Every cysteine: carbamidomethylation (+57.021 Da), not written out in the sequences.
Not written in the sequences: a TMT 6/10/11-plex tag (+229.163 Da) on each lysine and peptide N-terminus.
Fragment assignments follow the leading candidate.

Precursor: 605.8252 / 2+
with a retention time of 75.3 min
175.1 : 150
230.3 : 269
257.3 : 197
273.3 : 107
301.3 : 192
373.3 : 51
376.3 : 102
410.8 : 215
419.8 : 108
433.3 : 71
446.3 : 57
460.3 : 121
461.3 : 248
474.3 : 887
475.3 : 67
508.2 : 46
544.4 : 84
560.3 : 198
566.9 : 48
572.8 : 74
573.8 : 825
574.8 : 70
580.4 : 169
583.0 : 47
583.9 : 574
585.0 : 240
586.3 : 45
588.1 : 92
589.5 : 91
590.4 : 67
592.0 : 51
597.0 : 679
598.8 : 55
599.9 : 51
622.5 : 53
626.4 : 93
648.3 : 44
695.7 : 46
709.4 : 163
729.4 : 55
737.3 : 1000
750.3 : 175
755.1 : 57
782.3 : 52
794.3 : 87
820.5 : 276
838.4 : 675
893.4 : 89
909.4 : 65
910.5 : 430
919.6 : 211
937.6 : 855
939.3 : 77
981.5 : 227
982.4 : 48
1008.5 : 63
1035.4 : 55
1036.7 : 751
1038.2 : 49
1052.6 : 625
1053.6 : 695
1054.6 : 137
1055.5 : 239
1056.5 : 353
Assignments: 175.1 y(1); 273.3 a(1); 301.3 b(1); 373.3 y(3); 433.3 a(2); 461.3 b(2); 474.3 y(4); 475.3 y(4) iso1; 580.4 a(3); 586.3 y(5)-NH3; 597.0 prec-H2O++; 709.4 a(4); 737.3 b(4); 750.3 y(6); 838.4 b(5); 893.4 y(7)-NH3; 909.4 a(6); 910.5 y(7); 919.6 b(6)-H2O; 937.6 b(6); 1008.5 a(7); 1036.7 b(7)
Possible sequences:
- ACFETVVR (prob. 99%)
Monoisotopic mass: 1209.6379 Da
Mass error: -1.7 ppm
Protein: ALA-interacting subunit 1 (PAPYR_4761, A0ABQ8UKA3)
Location: 67-74
Organism: Paratrimastix pyriformis
Measured neutral mass: 1209.636 Da

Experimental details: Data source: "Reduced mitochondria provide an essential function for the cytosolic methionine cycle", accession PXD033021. Organism: Paratrimastix pyriformis. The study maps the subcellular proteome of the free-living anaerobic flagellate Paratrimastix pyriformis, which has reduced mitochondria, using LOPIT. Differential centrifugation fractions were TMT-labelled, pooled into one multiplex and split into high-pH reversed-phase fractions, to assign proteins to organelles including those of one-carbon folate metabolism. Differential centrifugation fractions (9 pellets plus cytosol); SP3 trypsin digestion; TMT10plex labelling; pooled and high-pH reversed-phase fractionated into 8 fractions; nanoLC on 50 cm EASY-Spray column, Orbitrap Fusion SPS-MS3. Conditions of this sample: material: cells; tmt channels: differential centrifugation subcellular fractions (LOPIT). Digestion of the proteins employed trypsin. Instrument used: Orbitrap Fusion. Fragmentation used: CID. Fragment m/z values are accurate only to about 0.5.